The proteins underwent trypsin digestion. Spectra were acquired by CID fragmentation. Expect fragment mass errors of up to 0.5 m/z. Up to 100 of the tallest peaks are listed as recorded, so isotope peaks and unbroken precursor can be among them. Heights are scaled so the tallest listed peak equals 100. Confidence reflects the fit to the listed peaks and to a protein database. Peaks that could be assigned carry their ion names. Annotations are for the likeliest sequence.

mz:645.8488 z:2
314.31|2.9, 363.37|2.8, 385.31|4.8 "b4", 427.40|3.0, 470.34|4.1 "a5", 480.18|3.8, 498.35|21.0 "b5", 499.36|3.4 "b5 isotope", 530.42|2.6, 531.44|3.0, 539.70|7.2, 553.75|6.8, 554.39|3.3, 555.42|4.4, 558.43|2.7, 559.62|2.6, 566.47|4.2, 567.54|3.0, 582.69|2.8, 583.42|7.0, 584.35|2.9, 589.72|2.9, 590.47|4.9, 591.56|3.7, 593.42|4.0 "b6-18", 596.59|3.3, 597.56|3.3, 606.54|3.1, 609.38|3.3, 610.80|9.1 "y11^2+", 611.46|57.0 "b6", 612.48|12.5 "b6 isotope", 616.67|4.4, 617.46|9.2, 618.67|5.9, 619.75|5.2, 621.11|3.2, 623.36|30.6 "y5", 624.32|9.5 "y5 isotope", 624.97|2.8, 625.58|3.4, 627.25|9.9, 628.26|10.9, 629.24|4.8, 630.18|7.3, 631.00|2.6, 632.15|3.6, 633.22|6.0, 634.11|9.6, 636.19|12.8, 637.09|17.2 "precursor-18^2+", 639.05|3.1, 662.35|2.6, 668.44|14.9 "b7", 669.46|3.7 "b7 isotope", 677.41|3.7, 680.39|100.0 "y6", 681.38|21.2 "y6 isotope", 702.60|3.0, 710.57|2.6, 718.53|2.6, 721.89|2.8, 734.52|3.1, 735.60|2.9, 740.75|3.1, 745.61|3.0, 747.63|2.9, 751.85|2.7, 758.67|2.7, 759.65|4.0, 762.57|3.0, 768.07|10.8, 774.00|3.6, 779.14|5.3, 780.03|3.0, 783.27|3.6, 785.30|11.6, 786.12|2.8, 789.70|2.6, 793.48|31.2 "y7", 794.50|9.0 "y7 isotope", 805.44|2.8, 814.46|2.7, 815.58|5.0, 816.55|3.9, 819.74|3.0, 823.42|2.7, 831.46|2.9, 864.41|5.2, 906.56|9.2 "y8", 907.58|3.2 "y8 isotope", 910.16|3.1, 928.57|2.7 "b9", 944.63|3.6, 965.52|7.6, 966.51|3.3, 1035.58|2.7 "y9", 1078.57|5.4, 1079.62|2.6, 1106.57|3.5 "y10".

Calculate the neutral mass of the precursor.
The calculation (m/z − 1.00728) × 2 returns 1289.683 Da.

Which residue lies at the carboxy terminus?
Arginine, written R.

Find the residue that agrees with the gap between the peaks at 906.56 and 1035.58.
The gap is 129.02, which matches glutamate (E), residue mass 129.04.

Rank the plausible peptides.
ALAELIGPYGMR [99%]